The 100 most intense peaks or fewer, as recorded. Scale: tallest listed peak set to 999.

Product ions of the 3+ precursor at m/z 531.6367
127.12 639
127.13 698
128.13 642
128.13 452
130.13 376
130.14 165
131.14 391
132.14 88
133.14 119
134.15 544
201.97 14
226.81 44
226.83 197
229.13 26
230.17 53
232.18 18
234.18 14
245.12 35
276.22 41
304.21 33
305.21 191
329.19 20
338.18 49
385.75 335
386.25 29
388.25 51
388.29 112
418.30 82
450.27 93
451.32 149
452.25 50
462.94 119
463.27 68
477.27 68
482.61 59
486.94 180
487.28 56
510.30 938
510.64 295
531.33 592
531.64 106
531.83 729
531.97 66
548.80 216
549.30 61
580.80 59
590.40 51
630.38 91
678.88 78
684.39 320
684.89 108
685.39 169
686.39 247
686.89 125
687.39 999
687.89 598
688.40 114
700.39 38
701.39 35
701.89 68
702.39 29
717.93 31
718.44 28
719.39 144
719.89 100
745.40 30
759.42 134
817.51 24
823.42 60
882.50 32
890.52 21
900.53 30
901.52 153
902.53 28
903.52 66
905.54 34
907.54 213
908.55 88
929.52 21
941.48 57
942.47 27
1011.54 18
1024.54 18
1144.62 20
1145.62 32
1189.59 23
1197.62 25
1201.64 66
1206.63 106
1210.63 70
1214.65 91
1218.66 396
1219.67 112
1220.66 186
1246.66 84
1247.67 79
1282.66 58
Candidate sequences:
- [+304.2071]-M[+15.9949]LEEYRK[+304.2071] (high, 90%)
Mods: a TMTpro tag on the N-terminus, oxidation on M1 and a TMTpro tag on K7 | Elemental formula: C58[13C]14H119N13[15N]4O20S | Precursor mass error: -0.4 ppm | Bond coverage: 5 of 6 | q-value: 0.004 | Precursor neutral mass: 1591.888 Da
Identified fragments: [(451.32, "y1"), (304.21, "y2^2"), (385.75, "y3^2"), (450.27, "y4^2"), (452.25, "b1"), (823.42, "b4"), (590.40, "y2-17"), (882.50, "y4-17"), (1011.54, "y5-17"), (630.38, "b3-64"), (759.42, "b4-64"), (510.30, "p-64^3"), (531.64, "p^3"), (305.21, "intact tag"), (127.12, "reporter ion"), (127.13, "reporter ion"), (128.13, "reporter ion"), (128.13, "reporter ion"), (130.13, "reporter ion"), (130.14, "reporter ion"), (131.14, "reporter ion"), (132.14, "reporter ion"), (133.14, "reporter ion"), (134.15, "reporter ion"), (386.25, "y3^2 M+1"), (510.64, "p-64^3 M+1"), (531.97, "p^3 M+1")]

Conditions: Cleaved with trypsin. Recorded on Orbitrap Fusion Lumos.